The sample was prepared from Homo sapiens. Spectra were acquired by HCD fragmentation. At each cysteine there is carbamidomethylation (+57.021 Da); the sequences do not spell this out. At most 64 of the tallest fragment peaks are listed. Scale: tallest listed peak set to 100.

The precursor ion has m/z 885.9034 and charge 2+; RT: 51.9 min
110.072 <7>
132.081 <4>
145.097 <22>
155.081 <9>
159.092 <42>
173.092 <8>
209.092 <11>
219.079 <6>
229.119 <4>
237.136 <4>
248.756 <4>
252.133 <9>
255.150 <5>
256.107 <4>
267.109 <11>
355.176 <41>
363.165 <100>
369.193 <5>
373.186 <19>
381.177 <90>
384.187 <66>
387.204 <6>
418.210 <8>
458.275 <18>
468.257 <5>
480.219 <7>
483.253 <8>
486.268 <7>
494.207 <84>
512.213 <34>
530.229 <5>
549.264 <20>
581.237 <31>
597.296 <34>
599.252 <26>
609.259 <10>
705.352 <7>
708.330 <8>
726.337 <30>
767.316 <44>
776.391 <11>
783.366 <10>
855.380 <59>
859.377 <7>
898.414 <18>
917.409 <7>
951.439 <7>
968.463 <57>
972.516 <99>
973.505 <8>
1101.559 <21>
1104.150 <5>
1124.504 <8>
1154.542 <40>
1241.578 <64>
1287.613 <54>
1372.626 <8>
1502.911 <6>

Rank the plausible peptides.
1. EPATMSWLEENVHEV | 99%

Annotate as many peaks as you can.
110.072 imm H; 145.097 internal AT-CO; 155.081 internal AT-H2O; 159.092 imm W; 173.092 internal AT; 209.092 b2-H2O; 219.079 internal MS; 229.119 y2-H2O; 237.136 internal VH; 267.109 internal HE; 369.193 internal SWL-H2O; 381.177 b4-H2O; 384.187 y3; 387.204 internal SWL; 480.219 internal ENVH; 483.253 y4; 512.213 b5-H2O; 530.229 b5; 597.296 y5; 599.252 b6-H2O; 708.330 y6-H2O; 726.337 y6; 855.380 y7; 898.414 b8-H2O; 951.439 y8-NH3; 968.463 y8; 1154.542 y9; 1241.578 y10; 1372.626 y11

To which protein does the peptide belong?
Ribosome quality control complex subunit TCF25 (TCF25, Q9BQ70), residues 512 to 526.

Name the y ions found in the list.
y3, y4, y5, y6, y7, y8, y9, y10 and y11.